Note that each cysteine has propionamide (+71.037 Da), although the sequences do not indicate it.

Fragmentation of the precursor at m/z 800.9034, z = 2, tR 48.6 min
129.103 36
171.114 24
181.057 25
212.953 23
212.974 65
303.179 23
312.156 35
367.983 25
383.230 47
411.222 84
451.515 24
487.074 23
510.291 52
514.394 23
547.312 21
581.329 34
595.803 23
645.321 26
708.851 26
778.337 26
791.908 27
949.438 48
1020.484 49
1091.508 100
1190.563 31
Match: [Gln->pyro-Glu]-QSIVVAASSRPEMDK
Assignment confidence: strong
Competing matches: none found
Formula: C67H113N19O24S
Monoisotopic mass: 1599.7927 Da
Mass error: -0.3 ppm
Neutral mass: 1599.792 Da
Peak annotations: y8 949.438 | y9 1020.484 | y10 1091.508 | y11 1190.563 | y11++ 595.803 | y12++ 645.321 | b3 312.156 | b4 411.222 | b5 510.291 | b6 581.329 | y1-H2O 129.103 | a4 383.230 | parent-H2O++ 791.908 | VA internal 171.114

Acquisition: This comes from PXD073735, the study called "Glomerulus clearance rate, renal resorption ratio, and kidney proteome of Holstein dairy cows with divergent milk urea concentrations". The specimen is from Bos taurus. Sample details: strain: German Holstein; material: kidney cortex and medulla; medium: total mixed ration, 15% crude protein. Protease: trypsin. Run on Q Exactive HF.